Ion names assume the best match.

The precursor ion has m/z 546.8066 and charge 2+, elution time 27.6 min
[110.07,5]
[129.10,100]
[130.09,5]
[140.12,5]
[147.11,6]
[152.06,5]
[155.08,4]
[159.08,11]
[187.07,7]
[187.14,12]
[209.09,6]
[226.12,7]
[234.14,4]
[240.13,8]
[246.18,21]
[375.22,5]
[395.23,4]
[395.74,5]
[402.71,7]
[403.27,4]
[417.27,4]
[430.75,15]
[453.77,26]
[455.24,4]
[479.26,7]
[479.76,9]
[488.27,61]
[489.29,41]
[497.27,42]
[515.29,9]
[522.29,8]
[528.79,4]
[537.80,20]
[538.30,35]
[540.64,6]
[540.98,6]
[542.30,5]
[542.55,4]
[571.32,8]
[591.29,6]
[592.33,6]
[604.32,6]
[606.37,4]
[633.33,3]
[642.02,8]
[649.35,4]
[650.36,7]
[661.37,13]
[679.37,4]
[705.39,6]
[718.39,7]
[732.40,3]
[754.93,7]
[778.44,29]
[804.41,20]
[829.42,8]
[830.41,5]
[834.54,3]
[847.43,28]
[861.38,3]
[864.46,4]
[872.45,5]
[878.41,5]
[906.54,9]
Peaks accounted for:
  246.18 y_2 +KV
  375.22 y_3 +E
  522.29 y_4 +F
  650.36 y_5 +Q
  778.44 y_6 +K
  906.54 y_7 +K
  453.77 y_7++
  489.29 y_8++ +A
  187.07 b_2 +DA
  571.32 b_5 +KKQ
  718.39 b_6 +F
  847.43 b_7 +E
  488.27 b_8++ +K
  633.33 y_5-NH3
  829.42 b_7-H2O
  830.41 b_7-NH3
  479.26 b_8-H2O++
  479.76 b_8-NH3++
  159.08 a_2
  537.80 prec-H2O++
  538.30 prec-NH3++
Suggested sequence: DAKKQFEKV (firm, 99%)
PTMs: none; Calculated mass: 1091.5975 Da; Precursor mass error: +1.0 ppm; Explained intensity: 47%; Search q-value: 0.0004; Protein match: Arf-GAP with coiled-coil, ANK repeat and PH domain-containing protein 2 (ACAP2, Q15057); Species: Homo sapiens; Precursor neutral mass: 1091.599 Da

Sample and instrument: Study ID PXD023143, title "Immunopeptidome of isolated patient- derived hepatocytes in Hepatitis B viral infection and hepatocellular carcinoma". Source species: Homo sapiens. Experimental condition: extract: HLA-I bound peptides (immunoprecipitation). A protease was not used on the sample before the peptides were measured. Instrument: Orbitrap Fusion Lumos, HCD.